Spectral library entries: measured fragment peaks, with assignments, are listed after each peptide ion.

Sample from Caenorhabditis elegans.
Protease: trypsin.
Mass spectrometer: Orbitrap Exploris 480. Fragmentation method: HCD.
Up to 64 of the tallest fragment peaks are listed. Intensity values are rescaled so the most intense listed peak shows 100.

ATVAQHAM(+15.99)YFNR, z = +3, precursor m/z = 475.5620
120.080 <100> Imm-F
127.087 <6>
129.102 <22>
130.086 <5>
136.076 <5> Imm-Y
144.080 <6>
145.096 <18> a2
147.112 <12>
155.082 <4> b2-H2O
157.133 <5>
171.113 <4>
173.091 <8> b2
173.128 <12>
175.118 <8> y1
183.113 <4>
199.179 <12>
201.122 <4>
202.082 <5>
215.103 <6>
219.149 <5>
227.176 <5>
233.163 <63>
254.150 <4> b3-H2O
260.195 <7>
261.158 <26>
261.200 <10>
331.124 <7>
332.669 <5>
350.218 <5>
360.225 <6>
374.185 <7>
402.694 <6>
429.217 <11>
440.262 <5>
445.711 <7> y7-CH4SO++
477.713 <15> y7++
490.240 <4>
494.268 <4>
532.735 <7>
533.230 <8> y8-NH3++
542.303 <7>
545.265 <6> y9-CH4SO++
576.296 <12>
577.261 <21> y9++
594.798 <8> y10-CH4SO++
599.298 <4> y4
626.796 <7> y10++
627.812 <4>
629.327 <9>
634.295 <4>
659.379 <5>
664.338 <5>
673.313 <11>
682.340 <5>
690.339 <66>
723.362 <9>
724.357 <4>
753.364 <7> y6-CH4SO
803.417 <19>
804.402 <10>
817.360 <10> y6
818.377 <4>
890.427 <7> y7-CH4SO
954.437 <5>
Confidence in the match: 99%

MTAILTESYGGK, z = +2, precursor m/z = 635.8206
120.081 <7>
129.102 <12> y1-H2O
130.086 <6> y1-NH3
136.075 <20> Imm-Y
147.112 <12> y1
157.133 <16> AI-CO internal
159.091 <4>
160.078 <40>
173.091 <8> TA internal
175.119 <13>
185.128 <9> AI internal
193.036 <4>
201.122 <73>
204.134 <6> y2
205.100 <35> a2
213.160 <5>
215.084 <37> b2-H2O
217.136 <8>
229.117 <91>
233.094 <29> b2
240.842 <5>
261.155 <21> y3
286.121 <67> b3-H2O
286.174 <11> TAI internal
304.131 <33> b3
310.176 <9>
311.173 <5>
324.184 <4>
328.185 <13>
347.186 <5>
389.221 <17> a4
409.242 <7>
411.670 <5>
417.216 <13> b4
424.217 <7> y4
459.174 <6>
468.254 <7>
485.281 <65>
511.249 <18> y5
522.256 <5>
584.346 <41>
617.303 <5>
640.286 <21> y6
699.372 <18>
741.338 <70> y7
814.400 <44>
836.414 <8> y8-H2O
854.422 <100> y8
909.449 <4>
926.423 <5>
943.442 <78>
967.509 <31> y9
1038.541 <50> y10
1042.518 <25>
1043.502 <6>
1139.600 <19> y11
1140.572 <5>
Confidence in the match: 99%

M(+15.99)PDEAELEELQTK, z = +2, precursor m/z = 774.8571
129.102 <22> y1-H2O
136.075 <21>
181.097 <38> b2-CH4SO
185.092 <20>
245.094 <20> b2
248.159 <34> y2
278.115 <20>
296.122 <17> b3-CH4SO
352.115 <15>
376.215 <13> y3
451.141 <19>
489.157 <22> b4
489.302 <25> y4
533.878 <15>
560.192 <16> b5
581.203 <13>
618.344 <21> y5
689.235 <16> b6
701.340 <42> y12++
734.354 <21>
736.328 <13>
742.365 <13>
742.853 <100> precursor-CH4SO++
747.379 <37> y6
757.242 <48>
765.848 <47> precursor-H2O++
802.322 <16> b7
816.424 <20>
834.907 <17>
860.469 <52> y7
989.504 <42> y8
1050.807 <19>
1060.547 <44> y9
1093.454 <21>
1189.597 <32> y10
1304.622 <29> y11
1392.965 <14>
1401.664 <17> y12
1402.662 <18> y12 13C
Confidence in the match: 99%